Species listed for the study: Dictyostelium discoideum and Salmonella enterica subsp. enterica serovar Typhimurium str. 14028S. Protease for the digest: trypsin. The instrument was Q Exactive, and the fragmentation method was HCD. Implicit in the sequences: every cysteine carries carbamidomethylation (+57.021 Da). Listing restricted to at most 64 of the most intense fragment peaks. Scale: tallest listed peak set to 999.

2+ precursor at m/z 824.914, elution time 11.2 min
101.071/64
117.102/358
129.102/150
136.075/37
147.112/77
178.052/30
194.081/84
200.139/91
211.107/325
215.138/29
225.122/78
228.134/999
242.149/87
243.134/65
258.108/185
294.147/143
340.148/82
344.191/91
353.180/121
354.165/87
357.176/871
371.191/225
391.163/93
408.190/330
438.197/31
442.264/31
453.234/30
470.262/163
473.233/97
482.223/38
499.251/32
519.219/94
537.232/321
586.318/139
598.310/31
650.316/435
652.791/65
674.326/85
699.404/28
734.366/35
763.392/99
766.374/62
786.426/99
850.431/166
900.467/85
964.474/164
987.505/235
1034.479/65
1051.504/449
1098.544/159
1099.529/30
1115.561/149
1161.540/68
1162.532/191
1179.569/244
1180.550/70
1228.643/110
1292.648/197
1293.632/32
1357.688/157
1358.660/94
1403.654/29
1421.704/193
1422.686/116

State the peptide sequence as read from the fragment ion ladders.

Precursor neutral mass is 1647.813 Da (m/z 824.914, charge state 2+).

For the y series, read from the C-terminus and start from water plus a proton (19.018):
y1 147.112: +128.094 = K
y2 294.147: +147.035 = M(+15.99)
y3 408.190: +114.043 = N
y4 537.232: +129.042 = E
y5 650.316: +113.084 = L/I
y6 763.392: +113.076 = L/I
y7 850.431: +87.039 = S
y8 964.474: +114.043 = N
y9 1051.504: +87.030 = S
y10 1179.569: +128.065 = Q
y11 1292.648: +113.079 = L/I
From the last y ion to the intact peptide (MH+): 356.17 = an unread stretch

Beginning at a proton (1.007), read the b ions from the N-terminus:
b2 228.134: +227.127 = perhaps A + R, or L/I + N, or Q + V (order unknown)
b3 357.176: +129.042 = E
b4 470.262: +113.086 = L/I

These steps get as far as (227.127 Da)ELQSNSLLENM[+15.9949]K, leaving the gaps open. L = Leu or Ile.

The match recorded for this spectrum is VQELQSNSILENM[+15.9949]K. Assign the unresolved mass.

227.127 = VQ (calculated 227.127)
Total: 1647.814 Da calculated, 1647.813 Da from the precursor.

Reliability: very strong
Identified fragments:
- b2, 228.134
- b3, 357.176
- y9, 1051.504
- y5, 650.316
- y3, 408.190
- b2-17, 211.107
- y4, 537.232
- y10, 1179.569
- y9-64, 987.505
- internal QEL, 371.191
- y11, 1292.648
- y10-17, 1162.532
- internal QE, 258.108
- y7, 850.431
- y8, 964.474
- b4, 470.262
- y12-64, 1357.688
- y1-18, 129.102
- y10-64, 1115.561
- y2, 294.147
- y5-64, 586.318
- internal QEL-18, 353.180
- y11-64, 1228.643
- y6, 763.392
- y4-64, 473.233
- y4-18, 519.219
- y3-17, 391.163
- a2, 200.139
- y3-64, 344.191
- internal LQ, 242.149
- b3-17, 340.148
- internal EL-18, 225.122
- y1, 147.112
- internal EL, 243.134
- y9-17, 1034.479
- imm(Q), 101.071
- y13-18^2, 766.374
- internal QELQ, 499.251
- a4, 442.264
- b4-17, 453.234
- internal EL-28, 215.138
- y6-64, 699.404